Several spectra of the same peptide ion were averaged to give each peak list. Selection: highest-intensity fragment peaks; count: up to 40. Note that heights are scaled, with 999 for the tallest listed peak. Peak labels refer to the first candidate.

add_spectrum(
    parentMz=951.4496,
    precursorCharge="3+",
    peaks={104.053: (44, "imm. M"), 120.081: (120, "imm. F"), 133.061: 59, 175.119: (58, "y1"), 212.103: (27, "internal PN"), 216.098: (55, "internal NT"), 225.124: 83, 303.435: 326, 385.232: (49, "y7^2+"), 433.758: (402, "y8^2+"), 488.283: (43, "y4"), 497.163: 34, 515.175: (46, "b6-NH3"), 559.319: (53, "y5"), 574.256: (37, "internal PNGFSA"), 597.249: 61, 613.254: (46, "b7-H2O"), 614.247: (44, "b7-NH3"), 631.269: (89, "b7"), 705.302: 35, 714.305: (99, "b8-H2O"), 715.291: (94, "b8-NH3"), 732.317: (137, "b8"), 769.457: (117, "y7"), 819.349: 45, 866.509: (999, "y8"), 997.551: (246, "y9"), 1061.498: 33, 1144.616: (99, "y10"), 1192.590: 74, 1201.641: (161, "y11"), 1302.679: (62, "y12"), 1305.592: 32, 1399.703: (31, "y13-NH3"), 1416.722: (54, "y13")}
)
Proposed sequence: QGGSSDVTPNGFSAMNTGFMPPLAAIER
Estimated confidence: probable
Chemical formula: C122H190N34O41S2 | Order not fixed by the main ion series: Q1-V7, P9-M15, P22-L23, A25-E27

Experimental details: The material is from Escherichia coli. Note that fragmentation was by HCD.